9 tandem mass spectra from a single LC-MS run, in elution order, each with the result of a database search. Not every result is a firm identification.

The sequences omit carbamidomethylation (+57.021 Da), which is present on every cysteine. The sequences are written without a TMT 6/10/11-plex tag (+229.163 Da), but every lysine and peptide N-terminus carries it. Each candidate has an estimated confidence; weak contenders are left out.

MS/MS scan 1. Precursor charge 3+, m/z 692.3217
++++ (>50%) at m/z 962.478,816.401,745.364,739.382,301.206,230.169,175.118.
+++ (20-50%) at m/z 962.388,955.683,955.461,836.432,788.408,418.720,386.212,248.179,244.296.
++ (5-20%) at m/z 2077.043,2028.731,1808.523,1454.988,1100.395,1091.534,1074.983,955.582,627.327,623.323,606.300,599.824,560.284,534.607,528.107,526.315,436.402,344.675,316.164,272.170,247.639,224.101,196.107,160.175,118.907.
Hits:
  SEGGAGGAAQGS(ph)PPQQGPGR - 0.90
Error: +0.0 ppm
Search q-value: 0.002
Neutral mass: 2073.943 Da
Fragment assignments:
y1 175.118
y4 386.212
y7 739.382
y8 836.432
y8^2+ 418.720
b4 560.284
b7 745.364
b8 816.401
y10-98 962.478
a8 788.408
cleaved tag 230.169

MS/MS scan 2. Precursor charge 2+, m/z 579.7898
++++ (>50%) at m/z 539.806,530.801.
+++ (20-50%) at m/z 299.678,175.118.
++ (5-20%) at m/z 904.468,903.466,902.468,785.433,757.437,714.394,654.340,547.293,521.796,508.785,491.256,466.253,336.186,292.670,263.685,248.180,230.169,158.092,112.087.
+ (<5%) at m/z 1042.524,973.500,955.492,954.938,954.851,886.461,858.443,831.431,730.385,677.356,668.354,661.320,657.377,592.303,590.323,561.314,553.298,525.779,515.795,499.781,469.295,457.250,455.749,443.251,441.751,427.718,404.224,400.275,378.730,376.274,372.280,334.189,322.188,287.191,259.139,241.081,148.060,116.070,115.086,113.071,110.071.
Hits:
  GLS(ph)TSGATR - 0.98
Error: +0.5 ppm
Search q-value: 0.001
Neutral mass: 1157.565 Da
Fragment assignments:
y1 175.118
y4 404.224
y5 491.256
y6 592.303
b1 287.191
b2 400.275
y1-17 158.092
y2-17 259.139
y7-98 661.320
b3-98 469.295
b5-98 657.377
b6-98 714.394
b7-98 785.433
a2 372.280
precursor-98^2+ 530.801
immonium R-17 112.087
cleaved tag 230.169

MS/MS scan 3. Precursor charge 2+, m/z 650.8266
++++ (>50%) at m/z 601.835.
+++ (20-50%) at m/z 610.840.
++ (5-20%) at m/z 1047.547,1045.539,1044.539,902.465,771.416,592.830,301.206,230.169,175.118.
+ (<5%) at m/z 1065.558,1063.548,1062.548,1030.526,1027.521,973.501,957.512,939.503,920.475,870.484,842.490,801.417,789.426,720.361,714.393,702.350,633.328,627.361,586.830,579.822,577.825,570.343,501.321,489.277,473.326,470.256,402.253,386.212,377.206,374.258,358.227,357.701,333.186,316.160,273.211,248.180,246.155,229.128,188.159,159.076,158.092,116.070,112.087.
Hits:
  ATVS(ph)GSGVSAR - 0.98
Error: -0.0 ppm
Neutral mass: 1299.639 Da
Fragment assignments:
y1 175.118
y2 246.155
y3 333.186
y5 489.277
y7 633.328
b1 301.206
b2 402.253
b3 501.321
y1-17 158.092
y2-17 229.128
y3-17 316.160
y8-98 702.350
y9-98 801.417
y10-98 902.465
b4-98 570.343
b5-98 627.361
b6-98 714.393
b7-98 771.416
b8-98 870.484
b9-98 957.512
a1 273.211
a2 374.258
a3 473.326
precursor-98^2+ 601.835
SA internal 159.076
immonium R-17 112.087
cleaved tag 230.169

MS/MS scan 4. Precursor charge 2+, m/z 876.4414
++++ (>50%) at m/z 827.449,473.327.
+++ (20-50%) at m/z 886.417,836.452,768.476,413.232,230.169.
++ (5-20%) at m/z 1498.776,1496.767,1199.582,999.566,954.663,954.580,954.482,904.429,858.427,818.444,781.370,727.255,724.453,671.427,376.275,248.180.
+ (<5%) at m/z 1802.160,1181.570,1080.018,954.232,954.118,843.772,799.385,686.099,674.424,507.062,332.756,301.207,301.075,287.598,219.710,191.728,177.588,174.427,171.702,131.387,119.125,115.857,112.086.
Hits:
  GGS(ph)GGGAGSSPPTPK - 0.98
Error: +1.5 ppm
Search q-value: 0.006
Neutral mass: 1750.868 Da
Fragment assignments:
y1 376.275
y2 473.327
y4 671.427
y5 768.476
y8 999.566
b3-98 413.232
b9-98 799.385
b10-98 886.417
b13-98 1181.570
precursor-98^2+ 827.449
cleaved tag 230.169

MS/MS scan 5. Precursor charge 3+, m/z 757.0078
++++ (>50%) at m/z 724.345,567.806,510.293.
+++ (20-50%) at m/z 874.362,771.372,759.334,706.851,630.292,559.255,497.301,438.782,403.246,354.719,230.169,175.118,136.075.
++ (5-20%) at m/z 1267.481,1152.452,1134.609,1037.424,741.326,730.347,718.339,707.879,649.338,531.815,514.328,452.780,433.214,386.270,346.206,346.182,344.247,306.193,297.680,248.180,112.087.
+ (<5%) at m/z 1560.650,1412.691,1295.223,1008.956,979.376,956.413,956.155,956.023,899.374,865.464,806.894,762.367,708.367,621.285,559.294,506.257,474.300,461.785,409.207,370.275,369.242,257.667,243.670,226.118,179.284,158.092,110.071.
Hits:
  RQPPPVDDYDEAGS(ph)SGGGR - 0.90
  RQPPPVDDYDEAGSS(ph)GGGR - 0.05
Error: +0.2 ppm
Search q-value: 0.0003
Neutral mass: 2268.002 Da
Fragment assignments, taking the likeliest candidate:
y1 175.118
y4 346.182
y5 433.214
b1 386.270
b2 514.328
b2^2+ 257.667
b3^2+ 306.193
b4^2+ 354.719
b5^2+ 403.246
b6^2+ 452.780
b7^2+ 510.293
b8 1134.609
b8^2+ 567.806
b9^2+ 649.338
b10 1412.691
b10^2+ 706.851
b11^2+ 771.372
b12^2+ 806.894
y1-17 158.092
y7-98 559.255
y8-98 630.292
y9-98 759.334
y10-98 874.362
y11-98 1037.424
y12-98 1152.452
y13-98 1267.481
y16-98 1560.650
b2-17 497.301
b3-17^2+ 297.680
b4-17^2+ 346.206
b8-17^2+ 559.294
b11-18^2+ 762.367
precursor-98^3+ 724.345
QP internal 226.118
PPVD internal 409.207
PPPVD internal 506.257
PPPVDD internal 621.285
immonium R-17 112.087
immonium Y 136.075
cleaved tag 230.169

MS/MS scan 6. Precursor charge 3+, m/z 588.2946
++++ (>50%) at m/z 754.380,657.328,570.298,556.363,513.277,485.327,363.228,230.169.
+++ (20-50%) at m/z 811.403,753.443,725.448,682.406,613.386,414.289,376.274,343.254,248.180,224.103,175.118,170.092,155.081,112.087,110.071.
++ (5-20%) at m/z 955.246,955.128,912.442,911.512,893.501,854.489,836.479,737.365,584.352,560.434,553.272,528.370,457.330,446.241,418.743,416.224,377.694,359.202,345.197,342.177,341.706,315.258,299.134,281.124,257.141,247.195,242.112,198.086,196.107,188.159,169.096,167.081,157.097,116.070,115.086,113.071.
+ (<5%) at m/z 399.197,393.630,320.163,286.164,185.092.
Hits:
  LAAAGS(ph)ATGPSGPGPSR - 0.98
Error: +0.3 ppm
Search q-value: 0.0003
Neutral mass: 1761.862 Da
Fragment assignments:
y1 175.118
y3 359.202
y4 416.224
y5 513.277
y5^2+ 257.141
y6 570.298
y7 657.328
y8 754.380
y8^2+ 377.694
y9 811.403
y10 912.442
b1 343.254
b2 414.289
b3 485.327
b4 556.363
b5 613.386
y3-17 342.177
y4-17 399.197
y6-17 553.272
y7-18^2+ 320.163
b6-98 682.406
b7-98 753.443
b8-98 854.489
b9-98 911.512
a1 315.258
a3 457.330
a4 528.370
GP internal 155.081
PS-28 internal 157.097
PS-18 internal 167.081
PS internal 185.092
GPS-18 internal 224.103
GPS internal 242.112
GPSG internal 299.134
immonium R-17 112.087
cleaved tag 230.169

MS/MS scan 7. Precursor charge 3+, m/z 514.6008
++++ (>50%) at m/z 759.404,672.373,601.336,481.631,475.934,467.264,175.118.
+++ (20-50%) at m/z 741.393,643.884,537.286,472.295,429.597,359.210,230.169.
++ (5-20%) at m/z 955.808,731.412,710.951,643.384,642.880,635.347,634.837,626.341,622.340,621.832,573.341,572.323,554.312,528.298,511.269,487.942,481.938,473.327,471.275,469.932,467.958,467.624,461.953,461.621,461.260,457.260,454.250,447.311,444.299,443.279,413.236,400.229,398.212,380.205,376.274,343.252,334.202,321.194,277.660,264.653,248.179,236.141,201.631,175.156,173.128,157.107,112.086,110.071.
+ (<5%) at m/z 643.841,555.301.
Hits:
  ELEASLTS(ph)ARR - 0.95
Error: -0.5 ppm
Neutral mass: 1540.781 Da
Fragment assignments:
y1 175.118
y3^2+ 201.631
b1 359.210
b2 472.295
b3 601.336
b4 672.373
b5 759.404
y1-18 157.107
y4-98 471.275
y4-98^2+ 236.141
y5-98 572.323
b5-18 741.393
b10-98^2+ 635.347
a2 444.299
a3 573.341
a5 731.412
precursor-98^3+ 481.938
immonium R-17 112.086
cleaved tag 230.169

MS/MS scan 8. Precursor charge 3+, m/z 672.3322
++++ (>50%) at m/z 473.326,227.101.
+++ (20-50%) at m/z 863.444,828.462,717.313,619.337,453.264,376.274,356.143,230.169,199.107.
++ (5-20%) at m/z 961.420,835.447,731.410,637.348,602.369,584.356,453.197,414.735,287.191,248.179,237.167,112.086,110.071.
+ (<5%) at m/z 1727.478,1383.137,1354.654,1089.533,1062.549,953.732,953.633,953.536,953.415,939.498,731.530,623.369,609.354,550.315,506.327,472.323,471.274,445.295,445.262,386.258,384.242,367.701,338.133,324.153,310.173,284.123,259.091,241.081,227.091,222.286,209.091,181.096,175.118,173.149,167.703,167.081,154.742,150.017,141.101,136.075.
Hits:
  GPSPS(ph)PEPEPEEPK - 0.55
  GPS(ph)PSPEPEPEEPK - 0.40
Neutral mass: 2013.975 Da
Fragment assignments, taking the likeliest candidate:
y1 376.274
y2 473.326
y2^2+ 237.167
y3 602.369
y4 731.410
y5 828.462
y5^2+ 414.735
b1 287.191
b2 384.242
b3 471.274
b7 961.420
y3-18 584.356
y6-18 939.498
b3-18 453.264
b4-18 550.315
b5-98 637.348
b5-18 717.313
b7-98 863.444
b9-98 1089.533
PE-28 internal 199.107
PE-18 internal 209.091
PE internal 227.101
EE-18 internal 241.081
EE internal 259.091
PEP internal 324.153
EPE-18 internal 338.133
EPE internal 356.143
PEPE internal 453.197
cleaved tag 230.169

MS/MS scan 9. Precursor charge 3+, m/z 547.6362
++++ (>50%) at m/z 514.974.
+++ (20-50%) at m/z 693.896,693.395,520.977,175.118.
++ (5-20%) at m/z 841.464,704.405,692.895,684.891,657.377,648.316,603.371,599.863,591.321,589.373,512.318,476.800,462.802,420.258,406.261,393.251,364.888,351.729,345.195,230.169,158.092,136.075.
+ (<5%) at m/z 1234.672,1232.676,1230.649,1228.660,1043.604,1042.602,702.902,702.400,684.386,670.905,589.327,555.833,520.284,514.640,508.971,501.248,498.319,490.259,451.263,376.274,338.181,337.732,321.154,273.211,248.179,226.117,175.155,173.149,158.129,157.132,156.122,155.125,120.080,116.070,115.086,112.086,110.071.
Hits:
  DKHLAS(ph)LYR - 0.99
Error: +0.9 ppm
Neutral mass: 1639.887 Da
Fragment assignments:
y1 175.118
y2 338.181
y3 451.263
b1 345.195
b2^2+ 351.729
b3^2+ 420.258
b4^2+ 476.800
b5^2+ 512.318
y1-17 158.092
y2-17 321.154
y4-98 520.284
y5-98 591.321
y6-98 704.405
y7-98 841.464
y8-98^2+ 599.863
b7-98^2+ 603.371
precursor-98^3+ 514.974
immonium H 110.071
immonium R-17 112.086
immonium Y 136.075
cleaved tag 230.169

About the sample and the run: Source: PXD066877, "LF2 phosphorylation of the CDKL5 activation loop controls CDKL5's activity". The material is from Chlamydomonas reinhardtii. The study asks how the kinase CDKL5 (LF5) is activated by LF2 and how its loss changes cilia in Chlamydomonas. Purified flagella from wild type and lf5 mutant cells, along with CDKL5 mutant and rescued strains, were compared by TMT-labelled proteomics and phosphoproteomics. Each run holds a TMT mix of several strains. Conditions of this sample: method: TMT 6-plex, Q Exactive Plus. Protease: trypsin. Fragmentation technique: HCD.